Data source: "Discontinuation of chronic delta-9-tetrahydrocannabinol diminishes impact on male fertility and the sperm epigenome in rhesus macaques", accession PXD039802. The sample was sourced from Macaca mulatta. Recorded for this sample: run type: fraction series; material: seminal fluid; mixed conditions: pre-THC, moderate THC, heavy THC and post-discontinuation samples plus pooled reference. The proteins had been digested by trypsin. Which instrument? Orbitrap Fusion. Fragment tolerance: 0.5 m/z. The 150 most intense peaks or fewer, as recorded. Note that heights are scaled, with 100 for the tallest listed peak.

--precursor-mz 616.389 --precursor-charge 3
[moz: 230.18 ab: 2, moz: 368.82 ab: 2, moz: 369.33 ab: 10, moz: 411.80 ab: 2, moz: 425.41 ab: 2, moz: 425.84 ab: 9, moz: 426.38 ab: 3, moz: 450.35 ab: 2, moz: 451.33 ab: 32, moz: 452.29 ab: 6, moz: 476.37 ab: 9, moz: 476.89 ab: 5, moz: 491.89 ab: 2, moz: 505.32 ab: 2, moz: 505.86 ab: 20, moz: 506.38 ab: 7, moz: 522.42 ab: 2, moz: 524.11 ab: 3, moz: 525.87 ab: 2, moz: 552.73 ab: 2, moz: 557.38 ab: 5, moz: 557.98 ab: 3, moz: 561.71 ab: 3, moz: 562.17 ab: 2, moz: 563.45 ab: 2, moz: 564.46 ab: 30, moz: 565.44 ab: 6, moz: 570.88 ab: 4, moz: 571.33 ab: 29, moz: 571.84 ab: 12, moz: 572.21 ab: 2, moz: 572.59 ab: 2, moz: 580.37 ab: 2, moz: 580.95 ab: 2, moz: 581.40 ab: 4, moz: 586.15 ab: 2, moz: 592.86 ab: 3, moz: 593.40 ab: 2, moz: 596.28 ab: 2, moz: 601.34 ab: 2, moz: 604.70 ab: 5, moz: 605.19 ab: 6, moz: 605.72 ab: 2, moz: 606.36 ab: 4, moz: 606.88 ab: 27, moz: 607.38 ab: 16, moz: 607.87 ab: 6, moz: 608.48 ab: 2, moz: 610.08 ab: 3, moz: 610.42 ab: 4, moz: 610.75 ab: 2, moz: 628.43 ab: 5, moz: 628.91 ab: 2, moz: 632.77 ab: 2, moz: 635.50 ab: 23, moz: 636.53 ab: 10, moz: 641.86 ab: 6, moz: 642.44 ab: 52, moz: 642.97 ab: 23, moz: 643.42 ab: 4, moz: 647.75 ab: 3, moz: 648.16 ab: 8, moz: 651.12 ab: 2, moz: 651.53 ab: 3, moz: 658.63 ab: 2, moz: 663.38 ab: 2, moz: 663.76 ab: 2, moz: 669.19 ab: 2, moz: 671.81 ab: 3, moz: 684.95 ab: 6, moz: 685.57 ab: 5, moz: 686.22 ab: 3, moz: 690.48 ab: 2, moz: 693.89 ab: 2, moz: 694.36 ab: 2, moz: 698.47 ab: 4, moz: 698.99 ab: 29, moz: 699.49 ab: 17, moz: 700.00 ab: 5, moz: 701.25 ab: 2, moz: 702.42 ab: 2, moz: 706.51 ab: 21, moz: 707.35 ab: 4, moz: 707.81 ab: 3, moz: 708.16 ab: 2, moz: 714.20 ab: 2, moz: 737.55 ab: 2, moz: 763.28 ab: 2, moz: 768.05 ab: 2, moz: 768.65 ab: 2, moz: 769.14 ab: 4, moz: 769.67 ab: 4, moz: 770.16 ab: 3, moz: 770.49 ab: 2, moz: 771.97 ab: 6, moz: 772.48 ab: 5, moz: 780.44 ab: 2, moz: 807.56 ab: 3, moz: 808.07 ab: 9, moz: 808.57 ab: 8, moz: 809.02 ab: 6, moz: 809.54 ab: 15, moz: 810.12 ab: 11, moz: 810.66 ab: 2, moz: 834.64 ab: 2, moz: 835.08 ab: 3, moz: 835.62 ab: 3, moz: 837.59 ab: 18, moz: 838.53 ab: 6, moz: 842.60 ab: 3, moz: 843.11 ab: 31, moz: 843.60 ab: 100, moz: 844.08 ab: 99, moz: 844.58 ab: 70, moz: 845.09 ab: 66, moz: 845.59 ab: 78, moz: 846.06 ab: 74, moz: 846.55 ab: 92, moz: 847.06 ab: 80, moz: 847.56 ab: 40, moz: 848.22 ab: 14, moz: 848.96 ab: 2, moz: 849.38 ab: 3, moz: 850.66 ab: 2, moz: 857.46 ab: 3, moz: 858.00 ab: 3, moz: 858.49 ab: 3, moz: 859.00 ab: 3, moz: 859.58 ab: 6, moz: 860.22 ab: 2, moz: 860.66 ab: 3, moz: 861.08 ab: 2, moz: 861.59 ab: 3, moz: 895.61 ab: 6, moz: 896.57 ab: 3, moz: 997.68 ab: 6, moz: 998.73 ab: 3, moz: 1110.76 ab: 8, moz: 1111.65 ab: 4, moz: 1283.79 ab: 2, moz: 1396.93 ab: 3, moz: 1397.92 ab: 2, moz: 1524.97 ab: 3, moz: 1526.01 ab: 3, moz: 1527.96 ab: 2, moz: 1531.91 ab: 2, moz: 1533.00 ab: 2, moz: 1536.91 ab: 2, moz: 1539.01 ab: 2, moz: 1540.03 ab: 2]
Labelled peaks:
  451.33 y1+
  564.46 y2+
  635.50 y3+
  706.51 y4+
  837.59 y5+
  997.68 y6+
  1110.76 y7+
  737.55 b1+
  369.33 b1++
  850.66 b2+
  425.84 b2++
  505.86 b3++
  571.33 b4++
  606.88 b5++
  1283.79 b6+
  642.44 b6++
  1396.93 b7+
  698.99 b7++
  452.29 y1+ 13C
  565.44 y2+ 13C
  636.53 y3+ 13C
  707.35 y4+ 13C
  838.53 y5+ 13C
  998.73 y6+ 13C
  1111.65 y7+ 13C
  1397.92 b7+ 13C
Hits:
#1 (tmtpro)-K(tmtpro)LC(cam)MAALK(tmtpro)	0.99
Formula: C64[13C]21H150N14[15N]6O19S2
Calculated monoisotopic mass: 1846.1354 Da
Explained intensity: 24%
Cleavages seen: 7 of 7
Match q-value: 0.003
Measured neutral mass: 1846.145 Da